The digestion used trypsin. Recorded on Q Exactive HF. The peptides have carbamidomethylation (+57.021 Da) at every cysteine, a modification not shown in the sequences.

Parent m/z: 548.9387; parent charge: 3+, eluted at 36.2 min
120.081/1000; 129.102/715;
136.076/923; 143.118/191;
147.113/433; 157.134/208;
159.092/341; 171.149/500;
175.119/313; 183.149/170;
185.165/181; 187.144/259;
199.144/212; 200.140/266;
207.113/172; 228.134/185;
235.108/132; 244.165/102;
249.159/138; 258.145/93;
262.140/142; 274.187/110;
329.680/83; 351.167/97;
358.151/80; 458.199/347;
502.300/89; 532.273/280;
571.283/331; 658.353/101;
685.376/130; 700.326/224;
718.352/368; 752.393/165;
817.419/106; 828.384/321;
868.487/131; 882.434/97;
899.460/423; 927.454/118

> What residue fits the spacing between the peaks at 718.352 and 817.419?
Peak-to-peak difference 99.067; matches valine (V), residue mass 99.068.

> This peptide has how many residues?
14 residues in total.

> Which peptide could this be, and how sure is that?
{"REGDIEQVWGNVDK": "99%"}

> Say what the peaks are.
y1-H2O 129.102
y1 147.113
imm(W) 159.092
y2 262.140
y6-NH3²⁺ 351.167
internal WGN 358.151
b4 458.199
y5 532.273
b5 571.283
b6 700.326
y6 718.352
y7 817.419
b7 828.384
a8 899.460
b8 927.454

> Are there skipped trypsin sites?
Uncut after R1; total 1.

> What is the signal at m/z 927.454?
Ion: b8. m/z: 927.454. Corresponds to the first 8 residues (REGDIEQV), charge 1+.

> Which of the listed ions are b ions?
b4, b5, b6, b7 and b8.

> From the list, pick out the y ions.
y1, y2, y5, y6 and y7.